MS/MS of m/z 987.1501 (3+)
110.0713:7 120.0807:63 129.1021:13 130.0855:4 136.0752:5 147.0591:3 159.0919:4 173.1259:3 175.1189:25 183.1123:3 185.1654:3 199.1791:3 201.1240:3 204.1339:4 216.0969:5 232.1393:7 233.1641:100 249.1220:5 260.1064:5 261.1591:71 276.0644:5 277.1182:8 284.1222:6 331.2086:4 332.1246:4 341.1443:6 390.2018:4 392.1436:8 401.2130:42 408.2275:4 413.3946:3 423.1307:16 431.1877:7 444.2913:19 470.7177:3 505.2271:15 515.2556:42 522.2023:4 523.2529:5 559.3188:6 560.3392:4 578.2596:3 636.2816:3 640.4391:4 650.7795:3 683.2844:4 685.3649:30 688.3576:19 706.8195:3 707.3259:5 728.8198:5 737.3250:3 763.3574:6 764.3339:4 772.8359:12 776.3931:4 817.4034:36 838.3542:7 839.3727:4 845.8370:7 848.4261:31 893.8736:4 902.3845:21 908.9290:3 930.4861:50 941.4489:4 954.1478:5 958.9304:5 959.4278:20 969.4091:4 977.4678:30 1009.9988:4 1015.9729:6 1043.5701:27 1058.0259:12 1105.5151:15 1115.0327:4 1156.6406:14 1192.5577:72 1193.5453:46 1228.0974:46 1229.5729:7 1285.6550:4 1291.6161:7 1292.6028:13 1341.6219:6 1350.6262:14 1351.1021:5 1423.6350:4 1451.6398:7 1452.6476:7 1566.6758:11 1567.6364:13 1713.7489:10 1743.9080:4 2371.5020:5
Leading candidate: IFEDPENPHHEQAMQLLLEEDIVGR
How sure: 99%
Also possible: none in contention
Formula: C129H199N35O43S; Calculated mass: 2958.4182 Da; Explained intensity: 56%; Protein: Ankyrin repeat domain-containing protein 45 (ANKRD45, Q5TZF3); Organism: Homo sapiens
Explained peaks:
  110.0713 imm(H)
  120.0807 imm(F)
  175.1189 y1
  232.1393 y2
  233.1641 a2
  249.1220 internal FE-CO
  260.1064 internal MQ
  261.1591 b2
  277.1182 internal FE
  331.2086 y3
  341.1443 internal PEN
  390.2018 b3
  392.1436 internal FED
  444.2913 y4
  505.2271 b4
  559.3188 y5
  688.3576 y6
  728.8198 b12-NH3^2
  737.3250 b12^2
  764.3339 b13-NH3^2
  772.8359 b13^2
  817.4034 y7
  838.3542 b14^2
  893.8736 b15-NH3^2
  902.3845 b15^2
  930.4861 y8
  958.9304 b16^2
  1043.5701 y9
  1058.0259 y18^2
  1156.6406 y10
  1192.5577 b20-NH3^2
  1228.0974 y21^2
  1341.6219 y23-NH3^2
  1743.9080 y15

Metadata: The sample comes from Homo sapiens. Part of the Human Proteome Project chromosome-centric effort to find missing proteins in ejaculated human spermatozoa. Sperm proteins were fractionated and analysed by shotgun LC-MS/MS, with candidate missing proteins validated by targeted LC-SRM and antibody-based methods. The digesting enzyme was trypsin. Fragmentation was done with HCD.